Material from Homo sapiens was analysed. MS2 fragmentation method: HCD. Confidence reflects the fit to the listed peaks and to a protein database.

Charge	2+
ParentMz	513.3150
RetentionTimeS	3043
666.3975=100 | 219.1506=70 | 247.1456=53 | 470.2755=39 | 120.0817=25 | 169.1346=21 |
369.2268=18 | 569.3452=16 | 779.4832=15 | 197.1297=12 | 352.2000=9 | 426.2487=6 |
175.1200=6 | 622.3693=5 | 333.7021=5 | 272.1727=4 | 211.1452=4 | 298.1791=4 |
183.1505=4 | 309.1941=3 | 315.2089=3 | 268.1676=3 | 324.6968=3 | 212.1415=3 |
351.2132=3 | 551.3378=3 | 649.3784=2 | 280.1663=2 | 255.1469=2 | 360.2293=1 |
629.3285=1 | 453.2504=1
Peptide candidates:
1) FVLPVTPPR (99%)
Chemical formula: C50H80N12O11
Calculated mass: 1024.6070 Da
Explained intensity: 94%
Cleavages seen: 7 of 8
Protein match: Intercellular adhesion molecule 3 (ICAM3, P32942)
Position in protein: 216-224
Protein's organism: Homo sapiens
Observed mass: 1024.615 Da
What each peak is: y6 = 666.3975, a2 = 219.1506, b2 = 247.1456, y4 = 470.2755, imm F = 120.0817, PV-CO internal = 169.1346, y3 = 369.2268, y5 = 569.3452, y7 = 779.4832, PV internal = 197.1297, y3-NH3 = 352.2000, y1 = 175.1200, y6++ = 333.7021, y2 = 272.1727, LP internal = 211.1452, PVT internal = 298.1791, LP-CO internal = 183.1505, y6-H2O++ = 324.6968, y3-H2O = 351.2132, y5-H2O = 551.3378, PVT-H2O internal = 280.1663, y2-NH3 = 255.1469, b3 = 360.2293, y4-NH3 = 453.2504